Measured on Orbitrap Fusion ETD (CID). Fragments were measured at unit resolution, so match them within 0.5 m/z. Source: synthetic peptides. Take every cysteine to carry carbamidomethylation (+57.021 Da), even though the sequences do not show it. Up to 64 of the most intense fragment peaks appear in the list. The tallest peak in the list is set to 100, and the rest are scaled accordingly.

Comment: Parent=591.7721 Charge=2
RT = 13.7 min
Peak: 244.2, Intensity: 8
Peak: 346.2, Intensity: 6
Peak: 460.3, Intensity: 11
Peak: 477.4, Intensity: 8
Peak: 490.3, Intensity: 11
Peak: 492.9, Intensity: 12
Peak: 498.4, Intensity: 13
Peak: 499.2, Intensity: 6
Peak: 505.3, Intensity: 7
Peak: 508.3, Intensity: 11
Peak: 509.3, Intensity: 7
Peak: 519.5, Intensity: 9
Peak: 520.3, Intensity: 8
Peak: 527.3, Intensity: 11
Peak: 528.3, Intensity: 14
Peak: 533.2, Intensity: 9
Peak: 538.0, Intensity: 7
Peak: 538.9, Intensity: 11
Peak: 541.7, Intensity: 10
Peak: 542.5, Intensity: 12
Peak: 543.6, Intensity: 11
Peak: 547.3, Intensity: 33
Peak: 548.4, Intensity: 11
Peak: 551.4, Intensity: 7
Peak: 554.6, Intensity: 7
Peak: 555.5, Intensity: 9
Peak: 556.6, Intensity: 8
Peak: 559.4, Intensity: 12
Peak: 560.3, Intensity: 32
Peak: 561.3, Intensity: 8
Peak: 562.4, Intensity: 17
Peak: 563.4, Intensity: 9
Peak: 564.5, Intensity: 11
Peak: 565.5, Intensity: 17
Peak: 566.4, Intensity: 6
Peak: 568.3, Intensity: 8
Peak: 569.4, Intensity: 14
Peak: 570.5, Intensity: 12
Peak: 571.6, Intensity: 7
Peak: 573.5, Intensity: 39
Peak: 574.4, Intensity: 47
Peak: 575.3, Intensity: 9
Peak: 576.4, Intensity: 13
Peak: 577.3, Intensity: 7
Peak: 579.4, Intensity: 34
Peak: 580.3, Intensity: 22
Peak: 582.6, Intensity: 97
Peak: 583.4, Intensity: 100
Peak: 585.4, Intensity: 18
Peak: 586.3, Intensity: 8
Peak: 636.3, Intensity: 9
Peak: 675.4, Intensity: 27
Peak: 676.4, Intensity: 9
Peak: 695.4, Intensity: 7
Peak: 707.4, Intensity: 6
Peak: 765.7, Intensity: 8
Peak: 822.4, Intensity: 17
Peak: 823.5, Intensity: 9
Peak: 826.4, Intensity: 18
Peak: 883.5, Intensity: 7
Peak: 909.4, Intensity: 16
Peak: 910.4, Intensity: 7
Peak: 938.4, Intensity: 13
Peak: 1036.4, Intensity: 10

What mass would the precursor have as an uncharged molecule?
M = (m/z − 1.00728) × 2 = 1181.530 Da.

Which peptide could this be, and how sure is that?
GSESFQSNAQK
Certainty: confident
Other contenders: n/a

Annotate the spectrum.
346.2 = y3, 460.3 = y4, 547.3 = y5, 675.4 = y6, 822.4 = y7, 909.4 = y8, 508.3 = b5, 636.3 = b6, 1036.4 = b10, 490.3 = b5-H2O, 695.4 = a7, 582.6 = p-H2O²⁺, 548.4 = y5 13C, 676.4 = y6 13C, 823.5 = y7 13C, 910.4 = y8 13C

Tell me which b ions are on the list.
b5, b6 and b10.

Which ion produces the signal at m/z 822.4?
The peak at m/z 822.4 is assigned to y7, which represents the last 7 residues (FQSNAQK), charge 1+.

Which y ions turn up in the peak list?
y3, y4, y5, y6, y7 and y8.